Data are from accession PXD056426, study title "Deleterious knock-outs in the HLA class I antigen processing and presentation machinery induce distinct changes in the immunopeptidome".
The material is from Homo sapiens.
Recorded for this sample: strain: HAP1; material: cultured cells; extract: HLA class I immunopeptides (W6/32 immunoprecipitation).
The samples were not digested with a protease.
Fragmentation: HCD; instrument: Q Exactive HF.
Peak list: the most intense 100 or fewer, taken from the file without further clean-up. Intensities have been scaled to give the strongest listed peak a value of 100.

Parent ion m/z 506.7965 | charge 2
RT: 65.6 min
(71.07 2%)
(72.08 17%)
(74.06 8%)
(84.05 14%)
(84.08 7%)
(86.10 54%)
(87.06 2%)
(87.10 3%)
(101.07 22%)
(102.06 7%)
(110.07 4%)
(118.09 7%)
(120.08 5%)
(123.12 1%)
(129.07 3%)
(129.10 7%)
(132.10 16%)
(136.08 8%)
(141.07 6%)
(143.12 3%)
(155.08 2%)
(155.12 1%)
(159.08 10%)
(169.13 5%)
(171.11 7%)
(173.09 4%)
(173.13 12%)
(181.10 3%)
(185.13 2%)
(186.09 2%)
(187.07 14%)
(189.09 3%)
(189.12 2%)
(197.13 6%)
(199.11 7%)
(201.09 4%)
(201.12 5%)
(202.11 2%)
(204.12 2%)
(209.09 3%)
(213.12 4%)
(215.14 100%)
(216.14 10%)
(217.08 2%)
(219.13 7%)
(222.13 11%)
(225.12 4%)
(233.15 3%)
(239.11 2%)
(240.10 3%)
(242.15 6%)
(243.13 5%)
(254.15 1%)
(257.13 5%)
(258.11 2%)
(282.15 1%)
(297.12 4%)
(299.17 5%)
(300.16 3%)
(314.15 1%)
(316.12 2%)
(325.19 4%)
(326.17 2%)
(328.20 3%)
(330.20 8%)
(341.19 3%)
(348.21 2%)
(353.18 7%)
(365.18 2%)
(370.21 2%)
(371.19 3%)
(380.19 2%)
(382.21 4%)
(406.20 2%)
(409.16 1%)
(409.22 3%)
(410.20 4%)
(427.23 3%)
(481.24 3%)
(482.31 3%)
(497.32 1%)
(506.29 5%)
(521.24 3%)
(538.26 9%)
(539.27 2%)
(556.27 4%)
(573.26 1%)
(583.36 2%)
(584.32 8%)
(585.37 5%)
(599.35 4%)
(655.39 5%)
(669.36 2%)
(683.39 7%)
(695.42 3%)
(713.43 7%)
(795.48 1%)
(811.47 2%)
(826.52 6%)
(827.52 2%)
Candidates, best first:
1. GELQRVPTL | secure
Formula: C44H77N13O14
Calculated monoisotopic mass: 1011.5713 Da
Explained intensity: 65%
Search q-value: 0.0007
Protein: RNA polymerase II-associated protein 1 (RPAP1, Q9BWH6)
Protein's organism: Homo sapiens
Fragment matches: imm. V = 72.08, imm. T = 74.06, imm. E-H2O = 84.05, imm. L/I = 86.10, imm. L/I isotope = 87.10, imm. Q = 101.07, imm. E = 102.06, y1 = 132.10, a2 = 159.08, internal VP-CO = 169.13, internal PT-CO = 171.11, internal PT-H2O = 181.10, b2 = 187.07, internal VP = 197.13, internal PT = 199.11, y2-H2O = 215.14, y2-H2O isotope = 216.14, internal EL-H2O = 225.12, y2 = 233.15, internal LQ = 242.15, internal EL = 243.13, b3-H2O = 282.15, b3 = 300.16, y3 = 330.20, y6-H2O 2+ = 348.21, internal ELQ-H2O = 353.18, internal ELQ = 371.19, b7-NH3 2+ = 382.21, b4-H2O = 410.20, internal LQRV = 497.32, b5 = 584.32, y5 = 585.37, a6 = 655.39, b6 = 683.39, y6-H2O = 695.42, y6 = 713.43, y7 = 826.52, y7 isotope = 827.52